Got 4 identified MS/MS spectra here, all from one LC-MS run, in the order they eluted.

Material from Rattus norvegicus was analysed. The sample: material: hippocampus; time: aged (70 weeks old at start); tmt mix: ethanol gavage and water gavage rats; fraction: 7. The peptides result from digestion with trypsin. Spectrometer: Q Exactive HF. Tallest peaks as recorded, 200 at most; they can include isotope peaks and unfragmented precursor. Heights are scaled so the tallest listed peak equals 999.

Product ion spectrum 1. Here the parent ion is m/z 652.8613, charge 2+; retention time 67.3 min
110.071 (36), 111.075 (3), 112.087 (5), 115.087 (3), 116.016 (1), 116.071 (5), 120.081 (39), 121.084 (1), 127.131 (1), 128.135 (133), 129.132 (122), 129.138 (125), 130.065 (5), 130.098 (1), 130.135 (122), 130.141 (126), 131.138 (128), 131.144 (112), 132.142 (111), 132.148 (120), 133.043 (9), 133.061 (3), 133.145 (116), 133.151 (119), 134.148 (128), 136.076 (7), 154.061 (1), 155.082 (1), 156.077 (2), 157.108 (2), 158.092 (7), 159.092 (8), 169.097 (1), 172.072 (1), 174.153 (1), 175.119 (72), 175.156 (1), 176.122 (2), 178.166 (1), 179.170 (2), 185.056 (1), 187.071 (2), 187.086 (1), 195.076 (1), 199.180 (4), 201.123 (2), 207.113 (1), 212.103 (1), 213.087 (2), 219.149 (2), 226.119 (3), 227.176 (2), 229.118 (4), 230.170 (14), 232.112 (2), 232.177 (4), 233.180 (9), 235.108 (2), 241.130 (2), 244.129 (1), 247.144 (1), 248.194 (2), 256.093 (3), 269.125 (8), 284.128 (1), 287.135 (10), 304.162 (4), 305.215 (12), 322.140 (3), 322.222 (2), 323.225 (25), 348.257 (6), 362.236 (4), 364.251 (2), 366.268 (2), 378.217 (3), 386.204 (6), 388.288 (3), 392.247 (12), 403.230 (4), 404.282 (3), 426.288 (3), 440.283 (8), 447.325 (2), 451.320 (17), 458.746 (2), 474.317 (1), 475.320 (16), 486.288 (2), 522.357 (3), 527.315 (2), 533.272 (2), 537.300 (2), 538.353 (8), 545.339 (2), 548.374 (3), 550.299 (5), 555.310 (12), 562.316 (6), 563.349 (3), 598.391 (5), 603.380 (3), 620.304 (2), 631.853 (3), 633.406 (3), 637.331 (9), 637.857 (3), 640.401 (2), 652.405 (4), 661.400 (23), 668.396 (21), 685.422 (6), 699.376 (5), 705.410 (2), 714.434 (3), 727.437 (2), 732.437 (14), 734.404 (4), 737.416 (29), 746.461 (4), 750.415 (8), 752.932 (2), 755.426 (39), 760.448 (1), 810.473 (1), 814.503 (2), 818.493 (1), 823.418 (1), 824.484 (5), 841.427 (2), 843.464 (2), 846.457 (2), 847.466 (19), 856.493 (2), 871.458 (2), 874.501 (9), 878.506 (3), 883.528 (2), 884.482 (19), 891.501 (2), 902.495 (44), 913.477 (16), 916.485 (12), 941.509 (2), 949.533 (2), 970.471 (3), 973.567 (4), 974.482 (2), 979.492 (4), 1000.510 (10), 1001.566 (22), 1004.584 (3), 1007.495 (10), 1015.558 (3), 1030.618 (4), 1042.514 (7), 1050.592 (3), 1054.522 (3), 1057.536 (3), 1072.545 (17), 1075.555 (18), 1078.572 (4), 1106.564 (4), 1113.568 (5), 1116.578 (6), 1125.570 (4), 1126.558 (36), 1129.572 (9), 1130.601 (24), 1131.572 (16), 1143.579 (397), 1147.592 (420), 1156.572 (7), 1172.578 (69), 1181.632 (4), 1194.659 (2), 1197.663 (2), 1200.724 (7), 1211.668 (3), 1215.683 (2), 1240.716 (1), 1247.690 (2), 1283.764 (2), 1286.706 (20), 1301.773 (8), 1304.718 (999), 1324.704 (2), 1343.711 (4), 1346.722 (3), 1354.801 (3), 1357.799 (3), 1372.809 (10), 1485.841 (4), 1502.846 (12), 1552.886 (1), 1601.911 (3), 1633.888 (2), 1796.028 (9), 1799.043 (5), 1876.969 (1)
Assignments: 175.119 = y1 +R, 304.162 = y2 +E, 403.230 = y3 +V, 550.299 = y4 +F, 637.331 = y5 +S, 750.415 = y6 +L, 913.477 = y7 +Y, 392.247 = b1 +(tmtpro)-S, 555.310 = b2 +Y, 668.396 = b3 +L, 755.426 = b4 +S, 902.495 = b5 +F, 1001.566 = b6 +V, 1130.601 = b7 +E, 157.108 = y1-H2O, 158.092 = y1-NH3, 287.135 = y2-NH3, 386.204 = y3-NH3, 533.272 = y4-NH3, 620.304 = y5-NH3, 537.300 = b2-H2O, 737.416 = b4-H2O, 884.482 = b5-H2O, 364.251 = a1, 527.315 = a2, 640.401 = a3, 874.501 = a5, 973.567 = a6, 1304.718 = p, 112.087 = Imm-R-NH3, 120.081 = Imm-F, 136.076 = Imm-Y, 305.215 = tag ion, 127.131 = reporter, 128.135 = reporter, 129.132 = reporter, 129.138 = reporter, 130.135 = reporter, 130.141 = reporter, 131.138 = reporter, 131.144 = reporter, 132.142 = reporter, 132.148 = reporter, 133.145 = reporter, 133.151 = reporter, 134.148 = reporter, 121.084 = Imm-F isotope, 176.122 = y1 isotope
What it could be:
1. (tmtpro)-SYLSFVER | 90%
PTMs: a TMTpro tag on the N-terminus; Theoretical neutral mass: 1303.7097 Da; Matched intensity: 64%

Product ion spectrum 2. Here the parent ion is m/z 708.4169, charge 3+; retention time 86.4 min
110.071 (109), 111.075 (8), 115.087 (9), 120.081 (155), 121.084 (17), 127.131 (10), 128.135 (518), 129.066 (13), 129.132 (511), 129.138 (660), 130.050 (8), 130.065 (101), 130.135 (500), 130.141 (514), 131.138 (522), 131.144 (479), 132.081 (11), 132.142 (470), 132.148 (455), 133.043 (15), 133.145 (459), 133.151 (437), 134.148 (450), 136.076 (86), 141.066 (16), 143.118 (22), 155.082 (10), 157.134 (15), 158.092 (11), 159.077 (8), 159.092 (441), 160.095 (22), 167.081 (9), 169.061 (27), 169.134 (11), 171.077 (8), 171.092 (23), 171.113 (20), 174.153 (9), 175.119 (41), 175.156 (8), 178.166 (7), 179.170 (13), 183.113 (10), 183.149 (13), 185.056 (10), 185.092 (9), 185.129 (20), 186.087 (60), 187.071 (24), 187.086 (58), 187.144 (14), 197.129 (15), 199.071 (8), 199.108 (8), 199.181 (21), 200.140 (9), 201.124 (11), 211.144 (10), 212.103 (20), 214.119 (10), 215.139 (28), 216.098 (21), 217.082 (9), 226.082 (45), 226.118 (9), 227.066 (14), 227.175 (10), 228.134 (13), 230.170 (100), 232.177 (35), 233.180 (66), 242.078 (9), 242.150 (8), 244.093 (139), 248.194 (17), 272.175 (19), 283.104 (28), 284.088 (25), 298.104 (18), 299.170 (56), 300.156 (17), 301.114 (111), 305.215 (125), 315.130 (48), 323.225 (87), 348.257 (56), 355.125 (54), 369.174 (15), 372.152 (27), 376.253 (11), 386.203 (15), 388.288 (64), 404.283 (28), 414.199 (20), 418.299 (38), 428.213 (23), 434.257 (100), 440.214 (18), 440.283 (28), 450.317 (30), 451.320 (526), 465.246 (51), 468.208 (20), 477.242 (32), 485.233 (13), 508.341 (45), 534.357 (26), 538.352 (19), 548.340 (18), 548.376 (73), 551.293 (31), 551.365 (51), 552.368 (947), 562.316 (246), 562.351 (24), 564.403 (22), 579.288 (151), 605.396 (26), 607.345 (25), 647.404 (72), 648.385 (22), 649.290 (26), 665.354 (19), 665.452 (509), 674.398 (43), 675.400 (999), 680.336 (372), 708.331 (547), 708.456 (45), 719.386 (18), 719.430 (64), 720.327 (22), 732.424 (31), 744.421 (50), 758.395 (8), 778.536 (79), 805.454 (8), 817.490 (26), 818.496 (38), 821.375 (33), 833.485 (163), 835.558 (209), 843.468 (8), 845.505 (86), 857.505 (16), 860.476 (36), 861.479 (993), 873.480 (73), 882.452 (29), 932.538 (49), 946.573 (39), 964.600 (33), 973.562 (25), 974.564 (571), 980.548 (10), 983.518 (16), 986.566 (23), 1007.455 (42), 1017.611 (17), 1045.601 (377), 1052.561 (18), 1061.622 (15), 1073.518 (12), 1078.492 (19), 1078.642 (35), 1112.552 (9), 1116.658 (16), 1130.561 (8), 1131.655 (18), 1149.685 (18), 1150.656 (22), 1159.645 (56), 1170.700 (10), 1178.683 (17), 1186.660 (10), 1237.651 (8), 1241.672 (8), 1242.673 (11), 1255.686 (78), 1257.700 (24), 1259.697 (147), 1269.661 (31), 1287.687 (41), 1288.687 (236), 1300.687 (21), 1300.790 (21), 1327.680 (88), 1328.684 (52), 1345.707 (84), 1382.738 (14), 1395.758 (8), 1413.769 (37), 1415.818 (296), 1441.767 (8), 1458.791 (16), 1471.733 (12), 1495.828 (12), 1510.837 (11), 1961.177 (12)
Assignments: 451.320 = y1 +K(tmtpro), 552.368 = y2 +T, 665.452 = y3 +I, 778.536 = y4 +L, 835.558 = y5 +G, 964.600 = y6 +E, 1078.642 = y7 +N, 1149.685 = y8 +A, 845.505 = y12++, 434.257 = b1 +(tmtpro)-E, 562.316 = b2 +Q, 675.400 = b3 +L, 861.479 = b4 +W, 974.564 = b5 +L, 1045.601 = b6 +A, 1159.645 = b7 +N, 1288.687 = b8 +E, 1345.707 = b9 +G, 1458.791 = b10 +L, 534.357 = y2-H2O, 1061.622 = y7-NH3, 843.468 = b4-H2O, 1441.767 = b10-NH3, 647.404 = a3, 833.485 = a4, 946.573 = a5, 1017.611 = a6, 1131.655 = a7, 143.118 = int(GL-CO), 157.134 = int(LA-CO), 158.092 = int(AN-CO), 159.077 = int(EG-CO), 169.061 = int(EG-H2O), 171.113 = int(GL), 185.129 = int(LA), 186.087 = int(AN), 187.071 = int(EG), 187.144 = int(IT-CO), 197.129 = int(IT-H2O), 199.181 = int(LI-CO), 215.139 = int(IT), 216.098 = int(NE-CO), 226.082 = int(NE-H2O), 227.175 = int(LI), 242.150 = int(QL), 244.093 = int(NE), 283.104 = int(NEG-H2O), 299.170 = int(LAN), 300.156 = int(EGL), 301.114 = int(NEG), 315.130 = int(ANE), 372.152 = int(ANEG), 414.199 = int(NEGL), 428.213 = int(LANE), 159.092 = Imm-W, 305.215 = tag ion, 127.131 = reporter, 128.135 = reporter, 129.132 = reporter, 129.138 = reporter, 130.135 = reporter, 130.141 = reporter, 131.138 = reporter, 131.144 = reporter, 132.142 = reporter, 132.148 = reporter, 133.145 = reporter, 133.151 = reporter, 134.148 = reporter, 160.095 = Imm-W isotope
What it could be:
1. (tmtpro)-EQLWLANEGLITK(tmtpro) | 99%
PTMs: a TMTpro tag on the N-terminus and a TMTpro tag on K13; Theoretical neutral mass: 2122.2283 Da; Matched intensity: 74%

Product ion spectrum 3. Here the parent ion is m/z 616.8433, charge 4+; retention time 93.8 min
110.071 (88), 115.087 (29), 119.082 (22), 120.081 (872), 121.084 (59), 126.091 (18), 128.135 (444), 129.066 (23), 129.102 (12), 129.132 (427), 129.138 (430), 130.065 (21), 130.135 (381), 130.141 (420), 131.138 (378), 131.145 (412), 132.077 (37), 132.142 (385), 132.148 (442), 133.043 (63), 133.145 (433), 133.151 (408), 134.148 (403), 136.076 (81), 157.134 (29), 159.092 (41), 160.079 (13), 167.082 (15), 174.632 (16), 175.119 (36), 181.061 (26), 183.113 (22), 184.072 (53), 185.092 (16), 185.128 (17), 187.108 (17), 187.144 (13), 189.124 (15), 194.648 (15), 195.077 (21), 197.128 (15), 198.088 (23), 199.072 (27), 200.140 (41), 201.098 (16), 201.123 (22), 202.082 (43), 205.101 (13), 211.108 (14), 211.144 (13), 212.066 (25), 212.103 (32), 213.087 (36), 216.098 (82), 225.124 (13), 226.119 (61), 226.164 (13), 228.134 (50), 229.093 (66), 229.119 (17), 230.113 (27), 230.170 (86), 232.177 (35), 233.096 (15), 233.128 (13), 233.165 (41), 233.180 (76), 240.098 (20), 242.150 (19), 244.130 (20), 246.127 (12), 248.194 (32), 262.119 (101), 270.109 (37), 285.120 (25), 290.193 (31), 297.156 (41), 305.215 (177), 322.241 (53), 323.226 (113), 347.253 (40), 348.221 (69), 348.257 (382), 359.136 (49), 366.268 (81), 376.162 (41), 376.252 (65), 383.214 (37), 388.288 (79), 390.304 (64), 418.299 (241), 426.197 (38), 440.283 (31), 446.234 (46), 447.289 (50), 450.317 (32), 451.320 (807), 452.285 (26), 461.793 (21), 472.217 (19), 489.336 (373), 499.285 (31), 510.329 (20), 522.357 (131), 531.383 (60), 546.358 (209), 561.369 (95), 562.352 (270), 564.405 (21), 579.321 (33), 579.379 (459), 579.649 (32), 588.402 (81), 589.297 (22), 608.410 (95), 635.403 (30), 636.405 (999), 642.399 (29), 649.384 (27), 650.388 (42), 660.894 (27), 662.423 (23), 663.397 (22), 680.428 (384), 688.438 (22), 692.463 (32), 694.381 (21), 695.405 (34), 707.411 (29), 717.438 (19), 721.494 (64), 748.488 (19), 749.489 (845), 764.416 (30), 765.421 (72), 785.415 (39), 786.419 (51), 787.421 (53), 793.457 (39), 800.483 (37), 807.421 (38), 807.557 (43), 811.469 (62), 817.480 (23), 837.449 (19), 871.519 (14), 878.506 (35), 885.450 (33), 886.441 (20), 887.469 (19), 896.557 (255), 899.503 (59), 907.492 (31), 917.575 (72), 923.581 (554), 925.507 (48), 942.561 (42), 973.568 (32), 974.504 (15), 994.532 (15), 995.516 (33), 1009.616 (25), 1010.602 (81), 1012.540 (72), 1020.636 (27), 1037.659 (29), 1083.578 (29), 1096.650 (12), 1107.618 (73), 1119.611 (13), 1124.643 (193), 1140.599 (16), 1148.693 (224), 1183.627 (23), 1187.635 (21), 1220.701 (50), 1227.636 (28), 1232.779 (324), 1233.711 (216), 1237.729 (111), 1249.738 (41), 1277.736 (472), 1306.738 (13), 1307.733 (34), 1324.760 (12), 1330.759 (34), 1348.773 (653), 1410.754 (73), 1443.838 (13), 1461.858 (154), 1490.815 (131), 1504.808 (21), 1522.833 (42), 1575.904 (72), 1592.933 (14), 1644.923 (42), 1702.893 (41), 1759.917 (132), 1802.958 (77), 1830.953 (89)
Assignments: 451.320 = y1 +K(tmtpro), 226.164 = y1++, 579.379 = y2 +Q, 290.193 = y2++, 680.428 = y3 +T, 811.469 = y4 +M, 925.507 = y5 +N, 1012.540 = y6 +S, 1140.599 = y7 +Q, 1227.636 = y8 +S, 418.299 = b1 +(tmtpro)-I, 489.336 = b2 +A, 636.405 = b3 +F, 749.489 = b4 +I, 896.557 = b5 +F, 1010.602 = b6 +N, 1124.643 = b7 +N, 1237.729 = b8 +L, 1324.760 = b9 +S, 561.369 = y2-H2O, 562.352 = y2-NH3, 662.423 = y3-H2O, 663.397 = y3-NH3, 793.457 = y4-H2O, 907.492 = y5-H2O, 994.532 = y6-H2O, 995.516 = y6-NH3, 1107.618 = b7-NH3, 1220.701 = b8-NH3, 1306.738 = b9-H2O, 1307.733 = b9-NH3, 1522.833 = b11-NH3, 390.304 = a1, 608.410 = a3, 721.494 = a4, 1096.650 = a7, 183.113 = int(LS-H2O), 184.072 = int(SN-H2O), 198.088 = int(SQ-H2O), 200.140 = int(NL-CO), 201.098 = int(NN-CO), 201.123 = int(LS), 202.082 = int(SN), 205.101 = int(MT-CO), 212.103 = int(TQ-H2O), 216.098 = int(SQ), 228.134 = int(NL), 229.093 = int(NN), 230.113 = int(TQ), 233.096 = int(MT), 262.119 = int(FN), 376.162 = int(FNN), 120.081 = Imm-F, 305.215 = tag ion, 128.135 = reporter, 129.132 = reporter, 129.138 = reporter, 130.135 = reporter, 130.141 = reporter, 131.138 = reporter, 131.145 = reporter, 132.142 = reporter, 132.148 = reporter, 133.145 = reporter, 133.151 = reporter, 134.148 = reporter, 121.084 = Imm-F isotope
What it could be:
1. (tmtpro)-IAFIFNNLSQSNMTQK(tmtpro) | 99%
PTMs: a TMTpro tag on the N-terminus and a TMTpro tag on K16; Theoretical neutral mass: 2463.3441 Da; Matched intensity: 62%

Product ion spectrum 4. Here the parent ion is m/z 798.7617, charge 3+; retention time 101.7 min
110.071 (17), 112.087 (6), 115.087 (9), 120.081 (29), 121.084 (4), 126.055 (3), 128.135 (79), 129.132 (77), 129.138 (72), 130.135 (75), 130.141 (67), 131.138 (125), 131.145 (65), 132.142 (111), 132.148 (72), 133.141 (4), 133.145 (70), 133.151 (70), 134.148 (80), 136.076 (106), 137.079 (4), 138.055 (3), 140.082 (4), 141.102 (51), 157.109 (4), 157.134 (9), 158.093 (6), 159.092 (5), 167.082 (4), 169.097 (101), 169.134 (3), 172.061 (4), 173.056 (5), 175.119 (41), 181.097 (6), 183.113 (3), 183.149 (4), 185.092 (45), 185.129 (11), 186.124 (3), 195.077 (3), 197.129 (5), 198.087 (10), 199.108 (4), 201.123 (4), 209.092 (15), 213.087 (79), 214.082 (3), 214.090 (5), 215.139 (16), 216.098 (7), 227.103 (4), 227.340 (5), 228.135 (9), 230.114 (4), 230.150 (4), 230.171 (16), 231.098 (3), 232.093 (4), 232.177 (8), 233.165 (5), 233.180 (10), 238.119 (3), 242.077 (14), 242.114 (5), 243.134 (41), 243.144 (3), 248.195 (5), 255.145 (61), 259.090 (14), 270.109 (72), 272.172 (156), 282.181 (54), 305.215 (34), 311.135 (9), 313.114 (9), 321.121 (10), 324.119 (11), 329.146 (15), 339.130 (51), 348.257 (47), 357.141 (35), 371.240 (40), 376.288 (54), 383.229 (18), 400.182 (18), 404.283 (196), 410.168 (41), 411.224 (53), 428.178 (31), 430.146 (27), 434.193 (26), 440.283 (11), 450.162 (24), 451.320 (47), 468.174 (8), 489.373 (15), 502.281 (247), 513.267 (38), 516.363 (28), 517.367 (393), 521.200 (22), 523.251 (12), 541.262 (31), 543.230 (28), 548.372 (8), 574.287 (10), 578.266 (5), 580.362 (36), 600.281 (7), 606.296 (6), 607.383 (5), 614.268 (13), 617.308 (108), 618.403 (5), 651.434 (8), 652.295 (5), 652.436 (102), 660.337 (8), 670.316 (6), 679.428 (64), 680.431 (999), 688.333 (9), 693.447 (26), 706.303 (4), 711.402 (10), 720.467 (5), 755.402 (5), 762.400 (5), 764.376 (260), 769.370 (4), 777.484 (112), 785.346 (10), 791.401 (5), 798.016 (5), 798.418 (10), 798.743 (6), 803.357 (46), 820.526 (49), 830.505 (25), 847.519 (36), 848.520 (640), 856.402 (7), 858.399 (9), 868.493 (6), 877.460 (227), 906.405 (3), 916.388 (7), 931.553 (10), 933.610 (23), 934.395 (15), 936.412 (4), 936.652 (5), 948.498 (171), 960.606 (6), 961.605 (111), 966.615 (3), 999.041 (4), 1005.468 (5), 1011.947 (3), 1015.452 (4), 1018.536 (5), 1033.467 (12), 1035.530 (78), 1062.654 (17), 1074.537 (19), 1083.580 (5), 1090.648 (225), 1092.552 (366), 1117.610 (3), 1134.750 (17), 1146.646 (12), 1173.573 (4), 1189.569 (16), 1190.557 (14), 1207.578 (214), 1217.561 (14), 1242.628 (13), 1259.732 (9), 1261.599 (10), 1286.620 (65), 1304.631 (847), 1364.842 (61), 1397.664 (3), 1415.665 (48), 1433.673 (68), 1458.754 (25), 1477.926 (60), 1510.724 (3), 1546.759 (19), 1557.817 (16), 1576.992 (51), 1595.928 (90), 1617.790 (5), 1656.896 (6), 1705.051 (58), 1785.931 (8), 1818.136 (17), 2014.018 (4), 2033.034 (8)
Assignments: 175.119 = y1 +R, 272.172 = y2 +P, 371.240 = y3 +V, 186.124 = y3++, 502.281 = y4 +M, 617.308 = y5 +D, 764.376 = y6 +F, 877.460 = y7 +L, 948.498 = y8 +A, 1035.530 = y9 +S, 1092.552 = y10 +G, 1207.578 = y11 +D, 1304.631 = y12 +P, 1433.673 = y13 +E, 1546.759 = y14 +L, 1617.790 = y15 +A, 404.283 = b1 +(tmtpro)-V, 517.367 = b2 +L, 680.431 = b3 +Y, 777.484 = b4 +P, 848.520 = b5 +A, 961.605 = b6 +L, 1090.648 = b7 +E, 157.109 = y1-H2O, 158.093 = y1-NH3, 255.145 = y2-NH3, 243.134 = y4-NH3++, 600.281 = y5-NH3, 1074.537 = y10-H2O, 1189.569 = y11-H2O, 1190.557 = y11-NH3, 1286.620 = y12-H2O, 1415.665 = y13-H2O, 830.505 = b5-H2O, 376.288 = a1, 489.373 = a2, 652.436 = a3, 820.526 = a5, 933.610 = a6, 1062.654 = a7, 141.102 = int(PA-CO), 157.134 = int(AL-CO), 169.097 = int(PA), 169.134 = int(VP-CO), 173.056 = int(DG), 185.092 = int(PD-CO), 185.129 = int(AL), 197.129 = int(VP), 198.087 = int(GSA-H2O), 199.108 = int(EP-CO), 209.092 = int(EP-H2O), 213.087 = int(PD), 216.098 = int(GSA), 227.103 = int(EP), 270.109 = int(PDG), 282.181 = int(PAL), 357.141 = int(PDGS), 411.224 = int(PALE), 428.178 = int(PDGSA), 541.262 = int(PDGSAL), 112.087 = Imm-R-NH3, 120.081 = Imm-F, 136.076 = Imm-Y, 305.215 = tag ion, 128.135 = reporter, 129.132 = reporter, 129.138 = reporter, 130.135 = reporter, 130.141 = reporter, 131.138 = reporter, 131.145 = reporter, 132.142 = reporter, 132.148 = reporter, 133.141 = reporter, 133.145 = reporter, 133.151 = reporter, 134.148 = reporter, 121.084 = Imm-F isotope, 137.079 = Imm-Y isotope, 214.090 = int(PD) isotope
What it could be:
1. (tmtpro)-VLYPALEPDGSALFDMVPR | 99%
PTMs: a TMTpro tag on the N-terminus; Theoretical neutral mass: 2393.2626 Da; Matched intensity: 82%